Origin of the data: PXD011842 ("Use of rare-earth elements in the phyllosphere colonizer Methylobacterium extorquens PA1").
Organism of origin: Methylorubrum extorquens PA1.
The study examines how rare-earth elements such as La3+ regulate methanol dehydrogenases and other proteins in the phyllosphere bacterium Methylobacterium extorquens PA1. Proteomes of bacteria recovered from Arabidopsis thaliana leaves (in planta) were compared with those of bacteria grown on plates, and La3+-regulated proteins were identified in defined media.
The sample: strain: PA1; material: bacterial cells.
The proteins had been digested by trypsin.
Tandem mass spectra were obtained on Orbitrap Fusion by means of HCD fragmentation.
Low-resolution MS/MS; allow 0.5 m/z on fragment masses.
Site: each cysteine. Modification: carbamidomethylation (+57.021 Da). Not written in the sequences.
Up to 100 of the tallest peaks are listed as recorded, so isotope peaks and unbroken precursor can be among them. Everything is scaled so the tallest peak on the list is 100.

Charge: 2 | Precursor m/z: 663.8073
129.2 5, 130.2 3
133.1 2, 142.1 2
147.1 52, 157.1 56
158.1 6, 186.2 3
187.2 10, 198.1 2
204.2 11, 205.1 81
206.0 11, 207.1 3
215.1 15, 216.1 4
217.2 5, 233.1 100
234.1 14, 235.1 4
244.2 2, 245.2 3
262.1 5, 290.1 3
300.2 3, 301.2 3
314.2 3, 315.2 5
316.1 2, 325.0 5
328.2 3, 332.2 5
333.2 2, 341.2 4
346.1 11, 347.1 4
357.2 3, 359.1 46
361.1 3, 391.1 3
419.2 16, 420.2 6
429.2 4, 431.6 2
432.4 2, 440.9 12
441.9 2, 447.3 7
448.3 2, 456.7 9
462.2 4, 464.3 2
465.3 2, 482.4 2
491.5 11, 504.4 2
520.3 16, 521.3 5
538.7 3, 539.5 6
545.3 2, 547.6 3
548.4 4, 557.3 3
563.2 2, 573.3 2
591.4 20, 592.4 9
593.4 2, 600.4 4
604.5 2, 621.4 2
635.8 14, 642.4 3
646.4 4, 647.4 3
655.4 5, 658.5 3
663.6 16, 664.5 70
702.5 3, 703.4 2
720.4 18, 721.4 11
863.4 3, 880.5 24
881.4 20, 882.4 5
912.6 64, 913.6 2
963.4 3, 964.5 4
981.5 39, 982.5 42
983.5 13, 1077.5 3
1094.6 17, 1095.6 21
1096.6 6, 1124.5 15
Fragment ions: 147.1 = y1 | 204.2 = y2 | 332.2 = y3 | 419.2 = y4 | 520.3 = y5 | 591.4 = y6 | 720.4 = y7 | 880.5 = y8 | 440.9 = y8^2 | 981.5 = y9 | 491.5 = y9^2 | 1094.6 = y10 | 233.1 = b2 | 346.1 = b3 | 447.3 = b4 | 129.2 = y1-H2O | 186.2 = y2-H2O | 187.2 = y2-NH3 | 314.2 = y3-H2O | 315.2 = y3-NH3 | 573.3 = y6-H2O | 863.4 = y8-NH3 | 963.4 = y9-H2O | 964.5 = y9-NH3 | 1077.5 = y10-NH3 | 215.1 = b2-H2O | 328.2 = b3-H2O | 429.2 = b4-H2O | 205.1 = a2 | 1095.6 = a10 | 448.3 = b4+i | 521.3 = y5+i | 592.4 = y6+i
Call: TMITCEATSQGK
Probability correct: 99%
Mods: only the fixed ones | Molecular formula: C52H91N15O21S2 | Precursor mass error: +3.4 ppm | Protein match: Uncharacterized protein (BK022_18665, A0A1S1NXN7) | Location: 129-140 | Protein's organism: Methylorubrum extorquens | Measured neutral mass: 1325.600 Da | Order not fixed by the main ion series: T1-M2